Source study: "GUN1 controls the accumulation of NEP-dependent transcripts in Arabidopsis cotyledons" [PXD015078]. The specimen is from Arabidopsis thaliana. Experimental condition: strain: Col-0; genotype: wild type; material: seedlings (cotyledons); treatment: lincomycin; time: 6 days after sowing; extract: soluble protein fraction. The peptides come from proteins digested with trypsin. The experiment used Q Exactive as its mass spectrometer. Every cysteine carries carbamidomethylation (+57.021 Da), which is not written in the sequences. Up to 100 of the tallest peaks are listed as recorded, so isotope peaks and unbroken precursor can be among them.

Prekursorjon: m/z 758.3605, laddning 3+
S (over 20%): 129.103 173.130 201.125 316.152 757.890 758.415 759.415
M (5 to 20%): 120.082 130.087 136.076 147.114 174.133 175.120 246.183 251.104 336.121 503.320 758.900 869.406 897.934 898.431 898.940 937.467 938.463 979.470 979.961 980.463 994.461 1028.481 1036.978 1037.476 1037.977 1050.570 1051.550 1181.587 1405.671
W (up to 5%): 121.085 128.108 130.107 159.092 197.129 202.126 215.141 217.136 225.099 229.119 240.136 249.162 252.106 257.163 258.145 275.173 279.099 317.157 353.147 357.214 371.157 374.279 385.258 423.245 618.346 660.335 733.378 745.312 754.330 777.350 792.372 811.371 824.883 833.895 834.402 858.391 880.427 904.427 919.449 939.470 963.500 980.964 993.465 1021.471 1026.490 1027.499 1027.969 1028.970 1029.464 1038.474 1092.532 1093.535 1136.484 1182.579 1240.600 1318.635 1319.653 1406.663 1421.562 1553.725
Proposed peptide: SLDYGANFSHMLGFDDEKVK
Confidence: 99%
Modified residues: none | Formula: C101H149N25O33S | Matched intensity: 70% | Cleavages seen: 17 of 19 | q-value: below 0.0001 | Observed mass: 2272.060 Da
Marked peaks:
imm. F	120.082
imm. F M+1	121.085
y1-18	129.103
y1-17	130.087
y1-18 M+1	130.107
imm. Y	136.076
y1	147.114
a2	173.130
a2 M+1	174.133
b2	201.125
b2 M+1	202.126
internal SH	225.099
internal LD	229.119
internal EK-18	240.136
y2	246.183
internal DY-28	251.104
internal DY-28 M+1	252.106
internal EK	258.145
internal DY	279.099
b3	316.152
b3 M+1	317.157
internal DYG	336.121
internal EKV	357.214
y3	374.279
y4	503.320
y5	618.346
y6	733.378
y14-18^2	824.883
y14^2	833.895
y14^2 M+1	834.402
y15^2	869.406
y16^2	897.934
y16^2 M+1	898.431
y16^2 M+2	898.940
y8-18	919.449
y8	937.467
y8 M+1	938.463
y8 M+2	939.470
y17^2	979.470
y18-18^2	1027.969
y18-17^2	1028.481
y18^2	1036.978
y18^2 M+1	1037.476
y18^2 M+2	1037.977
y18^2 M+3	1038.474
y9	1050.570
y19^2	1093.535
y10	1181.587
y11	1318.635
y12	1405.671
y12 M+1	1406.663